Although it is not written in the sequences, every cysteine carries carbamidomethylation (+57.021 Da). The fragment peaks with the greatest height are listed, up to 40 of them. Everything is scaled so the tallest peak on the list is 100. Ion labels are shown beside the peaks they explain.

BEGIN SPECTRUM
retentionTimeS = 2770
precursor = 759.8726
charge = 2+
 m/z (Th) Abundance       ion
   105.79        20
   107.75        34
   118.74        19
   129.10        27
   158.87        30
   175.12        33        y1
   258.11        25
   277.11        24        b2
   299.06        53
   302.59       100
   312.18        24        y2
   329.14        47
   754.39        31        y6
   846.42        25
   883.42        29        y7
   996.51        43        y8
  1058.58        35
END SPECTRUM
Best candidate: EFVM(ox)LENLTNHR - 0.99
Formula: C65H103N19O21S
Calculated mass: 1517.7297 Da
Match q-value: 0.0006
Organism: Aspergillus brasiliensis
Order not shown by the fragments: E1-F2, V3-M4, N7-N10

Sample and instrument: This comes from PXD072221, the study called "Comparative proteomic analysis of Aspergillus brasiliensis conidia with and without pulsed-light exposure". The sample was taken from Aspergillus brasiliensis CBS 101740. Conditions of this sample: strain: CBS 101740; material: conidia; treatment: untreated control; dose: 0 J/cm2. Digestion protease: trypsin. The spectra were recorded on Q Exactive HF.